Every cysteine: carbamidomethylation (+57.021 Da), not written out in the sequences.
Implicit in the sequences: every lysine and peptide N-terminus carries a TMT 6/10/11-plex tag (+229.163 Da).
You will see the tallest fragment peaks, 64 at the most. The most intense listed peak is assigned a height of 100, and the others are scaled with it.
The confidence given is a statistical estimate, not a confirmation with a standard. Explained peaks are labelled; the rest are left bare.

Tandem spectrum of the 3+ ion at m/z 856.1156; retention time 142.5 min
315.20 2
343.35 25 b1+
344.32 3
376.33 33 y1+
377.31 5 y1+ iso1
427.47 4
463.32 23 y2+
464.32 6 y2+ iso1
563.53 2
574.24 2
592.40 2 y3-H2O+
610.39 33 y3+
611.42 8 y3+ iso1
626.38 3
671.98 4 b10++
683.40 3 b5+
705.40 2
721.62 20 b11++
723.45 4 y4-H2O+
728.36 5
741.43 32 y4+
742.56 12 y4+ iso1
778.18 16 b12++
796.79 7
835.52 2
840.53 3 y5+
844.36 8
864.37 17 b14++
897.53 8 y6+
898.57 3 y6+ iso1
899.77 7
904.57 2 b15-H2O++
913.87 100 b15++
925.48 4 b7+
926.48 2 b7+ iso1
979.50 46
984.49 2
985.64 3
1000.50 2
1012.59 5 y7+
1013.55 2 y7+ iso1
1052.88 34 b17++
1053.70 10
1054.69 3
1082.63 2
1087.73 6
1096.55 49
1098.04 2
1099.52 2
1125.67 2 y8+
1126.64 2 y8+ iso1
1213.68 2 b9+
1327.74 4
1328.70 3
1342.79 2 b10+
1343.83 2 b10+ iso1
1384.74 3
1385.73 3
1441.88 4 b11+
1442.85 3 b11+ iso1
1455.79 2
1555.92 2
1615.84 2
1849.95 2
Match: IPGGEIEQCEVLDGVMFSK
Estimated confidence: 99%
Formula: C107[13C]8H186N24[15N]2O35S2
Calculated mass: 2565.3224 Da
Mass error: +1.0 ppm
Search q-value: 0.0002
Species: Paratrimastix pyriformis
Observed mass: 2565.325 Da

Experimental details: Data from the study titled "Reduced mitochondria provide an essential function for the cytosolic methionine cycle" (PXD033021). Sample organism: Paratrimastix pyriformis. Sample conditions: material: cells; tmt channels: differential centrifugation subcellular fractions (LOPIT). Digestion enzyme: trypsin. Spectra were recorded on Orbitrap Fusion using CID fragmentation. Low-resolution MS/MS; allow 0.5 m/z on fragment masses.